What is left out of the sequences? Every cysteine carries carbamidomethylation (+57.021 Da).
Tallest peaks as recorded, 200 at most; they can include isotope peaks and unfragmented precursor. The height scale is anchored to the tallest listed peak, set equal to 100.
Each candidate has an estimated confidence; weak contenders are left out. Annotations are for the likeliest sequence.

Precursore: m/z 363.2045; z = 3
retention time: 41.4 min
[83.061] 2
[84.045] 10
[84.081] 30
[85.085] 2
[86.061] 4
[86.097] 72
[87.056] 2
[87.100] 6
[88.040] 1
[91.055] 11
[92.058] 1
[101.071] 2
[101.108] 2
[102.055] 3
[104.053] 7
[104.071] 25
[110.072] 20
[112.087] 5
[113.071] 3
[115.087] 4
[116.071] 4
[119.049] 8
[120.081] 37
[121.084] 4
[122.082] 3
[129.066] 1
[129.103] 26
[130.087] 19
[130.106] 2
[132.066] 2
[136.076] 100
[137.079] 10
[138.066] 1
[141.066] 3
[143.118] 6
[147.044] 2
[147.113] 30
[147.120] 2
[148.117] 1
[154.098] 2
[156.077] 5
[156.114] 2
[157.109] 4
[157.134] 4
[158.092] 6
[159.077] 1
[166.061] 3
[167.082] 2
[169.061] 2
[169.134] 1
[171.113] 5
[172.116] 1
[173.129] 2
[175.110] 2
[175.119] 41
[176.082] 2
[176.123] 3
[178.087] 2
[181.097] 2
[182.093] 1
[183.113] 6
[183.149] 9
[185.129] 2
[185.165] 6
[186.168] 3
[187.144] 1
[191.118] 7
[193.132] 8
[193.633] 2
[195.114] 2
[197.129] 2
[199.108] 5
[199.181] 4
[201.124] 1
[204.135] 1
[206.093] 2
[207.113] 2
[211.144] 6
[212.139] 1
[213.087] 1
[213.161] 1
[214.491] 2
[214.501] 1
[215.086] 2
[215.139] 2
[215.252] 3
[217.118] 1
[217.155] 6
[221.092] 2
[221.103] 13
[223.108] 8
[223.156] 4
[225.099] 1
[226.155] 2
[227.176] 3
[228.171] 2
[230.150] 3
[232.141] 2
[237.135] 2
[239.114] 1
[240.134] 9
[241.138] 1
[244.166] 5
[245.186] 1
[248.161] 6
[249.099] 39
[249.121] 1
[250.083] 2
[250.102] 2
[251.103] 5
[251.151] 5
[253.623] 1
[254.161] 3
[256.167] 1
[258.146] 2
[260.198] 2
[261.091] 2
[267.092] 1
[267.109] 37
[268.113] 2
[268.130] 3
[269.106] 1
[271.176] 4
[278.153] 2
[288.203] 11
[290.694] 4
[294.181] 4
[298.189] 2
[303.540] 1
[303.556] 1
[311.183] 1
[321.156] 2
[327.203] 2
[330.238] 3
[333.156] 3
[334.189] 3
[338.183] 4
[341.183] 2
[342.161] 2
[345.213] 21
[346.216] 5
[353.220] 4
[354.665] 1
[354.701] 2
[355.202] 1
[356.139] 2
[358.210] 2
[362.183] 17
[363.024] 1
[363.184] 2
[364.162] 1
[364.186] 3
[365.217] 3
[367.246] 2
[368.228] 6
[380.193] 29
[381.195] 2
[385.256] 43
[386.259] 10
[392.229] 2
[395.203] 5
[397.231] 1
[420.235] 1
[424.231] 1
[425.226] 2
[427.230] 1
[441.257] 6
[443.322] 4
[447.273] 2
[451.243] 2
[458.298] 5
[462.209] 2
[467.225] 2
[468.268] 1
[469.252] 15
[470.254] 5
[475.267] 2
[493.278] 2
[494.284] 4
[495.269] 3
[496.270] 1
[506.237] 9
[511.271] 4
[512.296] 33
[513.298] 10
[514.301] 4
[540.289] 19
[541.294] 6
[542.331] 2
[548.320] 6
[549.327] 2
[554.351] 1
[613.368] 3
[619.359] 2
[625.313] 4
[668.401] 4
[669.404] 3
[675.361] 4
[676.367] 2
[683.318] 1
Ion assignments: y1 175.12, y2 288.20, y3 385.26, y3^2 193.13, y4 548.32, y5 619.36, b2 254.16, b3 311.18, b5 469.25, b6 540.29, y1-18 157.11, y1-17 158.09, y2-17 271.18, y3-18 367.25, y3-17 368.23, b2-17 237.14, b4-17 395.20, b5-18 451.24, a5 441.26, a6 512.30, L/I immonium 86.10, R-17 immonium 112.09, Y immonium 136.08, L/I immonium iso1 87.10, Y immonium iso1 137.08, y1 iso1 176.12, y3^2 iso1 193.63, y3 iso1 386.26, b5 iso1 470.25, a6 iso1 513.30, a6 iso2 514.30, b6 iso1 541.29, y4 iso1 549.33
What it could be:
1) RPGTGAYPLR 99%
Modifications: none
Calculated monoisotopic mass: 1086.5934 Da
Precursor error: -1.6 ppm
Bonds covered: 7 of 9
Protein match: Putative formate dehydrogenase SAV2309 (SAV2309, Q931G2)
Location: 575-584
Observed mass: 1086.592 Da

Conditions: The origin of the sample is Staphylococcus aureus. Peptides were produced with trypsin as the protease. Data were collected on Q Exactive HF.